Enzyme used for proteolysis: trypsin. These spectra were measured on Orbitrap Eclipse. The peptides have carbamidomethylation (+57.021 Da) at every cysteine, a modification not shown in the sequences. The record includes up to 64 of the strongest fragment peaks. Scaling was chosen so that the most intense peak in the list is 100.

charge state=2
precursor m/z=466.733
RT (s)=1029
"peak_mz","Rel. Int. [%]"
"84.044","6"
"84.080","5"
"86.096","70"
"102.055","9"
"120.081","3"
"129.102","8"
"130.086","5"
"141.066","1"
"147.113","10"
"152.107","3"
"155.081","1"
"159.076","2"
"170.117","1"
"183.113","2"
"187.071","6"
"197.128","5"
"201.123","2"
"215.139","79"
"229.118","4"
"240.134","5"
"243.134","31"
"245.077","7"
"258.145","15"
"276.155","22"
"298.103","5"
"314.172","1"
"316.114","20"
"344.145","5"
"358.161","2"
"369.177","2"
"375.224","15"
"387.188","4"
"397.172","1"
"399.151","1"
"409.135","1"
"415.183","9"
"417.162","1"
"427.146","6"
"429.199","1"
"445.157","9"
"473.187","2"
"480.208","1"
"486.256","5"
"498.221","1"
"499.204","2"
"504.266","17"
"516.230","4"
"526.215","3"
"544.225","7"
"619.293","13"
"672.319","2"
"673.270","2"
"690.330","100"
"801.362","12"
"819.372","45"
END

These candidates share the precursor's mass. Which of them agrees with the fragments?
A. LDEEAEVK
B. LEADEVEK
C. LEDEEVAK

Option B.

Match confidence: firm
Peak annotations:
84.04 E-H2O immonium
84.08 K-NH3 immonium
86.10 L/I immonium
102.06 E immonium
129.10 y1-H2O
130.09 y1-NH3
147.11 y1
159.08 internal AD-CO
187.07 internal AD
201.12 internal EV-CO
215.14 a2
229.12 internal EV
243.13 b2
245.08 internal DE
258.15 y2-H2O
276.16 y2
298.10 internal EAD-H2O
314.17 b3
316.11 internal EAD
344.15 internal DEV
358.16 internal EVE
375.22 y3
415.18 internal ADEV
429.20 b4
445.16 internal EADE
473.19 internal DEVE
486.26 y4-H2O
504.27 y4
619.29 y5
672.32 y6-H2O
690.33 y6
801.36 y7-H2O
819.37 y7